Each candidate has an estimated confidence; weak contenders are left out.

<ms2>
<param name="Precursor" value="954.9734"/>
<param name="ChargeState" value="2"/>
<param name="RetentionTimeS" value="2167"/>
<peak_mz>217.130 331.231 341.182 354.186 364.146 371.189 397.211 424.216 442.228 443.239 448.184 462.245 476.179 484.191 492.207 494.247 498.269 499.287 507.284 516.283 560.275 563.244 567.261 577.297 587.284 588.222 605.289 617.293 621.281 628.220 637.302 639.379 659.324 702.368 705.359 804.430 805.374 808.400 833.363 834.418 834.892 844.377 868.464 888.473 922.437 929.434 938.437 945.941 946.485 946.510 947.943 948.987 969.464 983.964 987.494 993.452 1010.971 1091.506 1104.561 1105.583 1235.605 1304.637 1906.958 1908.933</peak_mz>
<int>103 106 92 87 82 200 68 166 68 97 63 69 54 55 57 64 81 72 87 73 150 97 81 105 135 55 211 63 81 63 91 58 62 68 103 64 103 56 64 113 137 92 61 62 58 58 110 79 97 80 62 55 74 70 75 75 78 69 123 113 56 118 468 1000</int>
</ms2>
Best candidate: ELQAYAEGQITNEMIAK
Estimated confidence: 90%
Modifications: none; Chemical formula: C82H133N21O29S; Precursor mass error: +1.2 ppm; Explained intensity: 39%; Bond coverage: 6 of 16; Source protein: Uncharacterized protein (CCNA_01464, A0A0H3C7E2); Location: 77-93; Protein's organism: Caulobacter vibrioides; Order taken from the database: E1-Q3, A6-E7, G8-T11, N12-M14, I15-K17
Ion assignments: 331.231 = y3 | 364.146 = int(YAE) | 371.189 = b3 | 424.216 = b4-H2O | 442.228 = b4 | 476.179 = int(TNEM) | 577.297 = a5 | 587.284 = b5-H2O | 605.289 = b5 | 705.359 = y6 | 805.374 = b7 | 844.377 = b8-H2O | 1104.561 = y10 | 1304.637 = y12 | 1908.933 = prec

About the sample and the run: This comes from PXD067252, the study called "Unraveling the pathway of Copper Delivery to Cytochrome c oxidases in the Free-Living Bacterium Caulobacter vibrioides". Sample organism: Caulobacter vibrioides NA1000. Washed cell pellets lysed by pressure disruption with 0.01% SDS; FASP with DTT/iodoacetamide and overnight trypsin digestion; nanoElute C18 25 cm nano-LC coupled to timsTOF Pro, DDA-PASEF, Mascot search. Cleavage enzyme: trypsin. The measurements were made on timsTOF Pro.